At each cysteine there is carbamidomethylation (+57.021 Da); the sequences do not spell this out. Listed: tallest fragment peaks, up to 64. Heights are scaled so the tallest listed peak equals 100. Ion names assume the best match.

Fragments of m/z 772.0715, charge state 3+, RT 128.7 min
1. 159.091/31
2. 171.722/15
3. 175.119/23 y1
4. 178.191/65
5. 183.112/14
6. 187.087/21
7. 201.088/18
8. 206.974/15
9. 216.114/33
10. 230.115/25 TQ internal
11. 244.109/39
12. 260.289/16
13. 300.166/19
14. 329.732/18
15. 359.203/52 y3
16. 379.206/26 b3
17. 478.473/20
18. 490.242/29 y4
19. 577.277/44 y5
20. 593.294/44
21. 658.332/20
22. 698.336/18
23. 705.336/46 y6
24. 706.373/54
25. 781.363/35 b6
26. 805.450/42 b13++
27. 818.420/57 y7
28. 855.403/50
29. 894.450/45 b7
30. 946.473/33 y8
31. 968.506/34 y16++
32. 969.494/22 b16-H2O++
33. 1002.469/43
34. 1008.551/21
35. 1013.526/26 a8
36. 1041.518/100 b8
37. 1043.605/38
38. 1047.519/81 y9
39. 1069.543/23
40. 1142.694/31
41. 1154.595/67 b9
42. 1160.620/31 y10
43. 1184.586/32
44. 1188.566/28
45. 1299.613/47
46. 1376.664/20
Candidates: {"LQHICELFIITQLQSMPSR": "99%"}
Monoisotopic mass: 2313.1973 Da
Precursor error: -2.0 ppm
Matched intensity: 51%
Cleavages seen: 13 of 18
Protein: Rho-related BTB domain-containing protein 3 (RHOBTB3, O94955)
Species: Homo sapiens
Precursor neutral mass: 2313.193 Da
Residues the ladder does not order: L1-H3, I4-E6, P17-S18

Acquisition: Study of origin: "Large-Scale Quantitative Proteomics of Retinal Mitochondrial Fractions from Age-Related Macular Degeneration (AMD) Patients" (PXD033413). Species sampled: Homo sapiens. The sample: material: retinal pigment epithelium, organelle-enriched fraction; clinical group: early AMD (Minnesota Grading System stage 2). The digesting enzyme was trypsin. MS/MS acquired on Orbitrap Fusion Lumos.